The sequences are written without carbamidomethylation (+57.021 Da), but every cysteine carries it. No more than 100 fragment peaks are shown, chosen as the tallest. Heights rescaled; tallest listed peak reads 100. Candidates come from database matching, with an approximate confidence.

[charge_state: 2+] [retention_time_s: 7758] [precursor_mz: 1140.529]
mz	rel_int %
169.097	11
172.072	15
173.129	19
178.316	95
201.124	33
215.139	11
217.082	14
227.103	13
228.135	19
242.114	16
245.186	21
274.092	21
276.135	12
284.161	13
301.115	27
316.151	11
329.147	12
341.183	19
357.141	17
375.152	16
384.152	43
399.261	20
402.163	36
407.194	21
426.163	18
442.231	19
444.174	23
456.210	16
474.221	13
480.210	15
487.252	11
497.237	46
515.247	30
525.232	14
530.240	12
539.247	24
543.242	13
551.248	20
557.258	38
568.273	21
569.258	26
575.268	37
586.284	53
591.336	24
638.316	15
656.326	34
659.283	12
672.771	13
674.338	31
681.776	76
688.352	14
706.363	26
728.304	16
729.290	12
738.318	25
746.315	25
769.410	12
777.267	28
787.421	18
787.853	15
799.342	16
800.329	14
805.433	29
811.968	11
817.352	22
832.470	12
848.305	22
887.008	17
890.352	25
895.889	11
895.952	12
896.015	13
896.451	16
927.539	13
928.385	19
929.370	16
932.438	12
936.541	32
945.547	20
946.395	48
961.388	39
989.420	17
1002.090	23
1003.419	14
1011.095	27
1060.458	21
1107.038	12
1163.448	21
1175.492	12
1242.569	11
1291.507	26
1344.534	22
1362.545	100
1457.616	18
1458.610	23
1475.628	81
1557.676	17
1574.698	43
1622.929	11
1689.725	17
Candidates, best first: {"NGETIACAEGCQAIVDTGTSLL": 0.99}
Calculated mass: 2279.0410 Da | Backbone bonds with an ion: 16 of 21 | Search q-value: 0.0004 | Source protein: Pepsin A-5 (PGA5, P0DJD9) | Taxon: Homo sapiens | Peptide ends: one end was not made by the enzyme | Residues whose order the peaks leave open: N1-G2, T17-S20
Peak annotations: 172.072 is b(2); 173.129 is int(SL-CO); 201.124 is int(SL); 215.139 is int(TI); 217.082 is int(DT); 245.186 is y(2); 301.115 is b(3); 316.151 is int(VDT); 375.152 is int(DTGT); 384.152 is b(4)-H2O; 402.163 is b(4); 487.252 is a(5); 497.237 is b(5)-H2O; 515.247 is b(5); 568.273 is b(6)-H2O; 569.258 is b(6)-NH3; 586.284 is b(6); 591.336 is y(6); 688.352 is y(7)-H2O; 706.363 is y(7); 728.304 is b(7)-H2O; 729.290 is b(7)-NH3; 746.315 is b(7); 787.421 is y(8)-H2O; 799.342 is b(8)-H2O; 800.329 is b(8)-NH3; 805.433 is y(8); 817.352 is b(8); 928.385 is b(9)-H2O; 929.370 is b(9)-NH3; 946.395 is b(9); 1003.419 is b(10); 1163.448 is b(11); 1291.507 is b(12); 1344.534 is b(13)-H2O; 1362.545 is b(13); 1457.616 is b(14)-H2O; 1458.610 is b(14)-NH3; 1475.628 is b(14); 1557.676 is b(15)-NH3; 1574.698 is b(15); 1689.725 is b(16)

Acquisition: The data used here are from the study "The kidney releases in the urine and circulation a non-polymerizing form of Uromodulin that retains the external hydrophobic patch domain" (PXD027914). Sample source (organism): Homo sapiens. Experimental condition: method: Orbitrap Fusion Lumos, chymotrypsin digest, EThcD. Protein digestion was performed with chymotrypsin. Fragment ions were generated by HCD.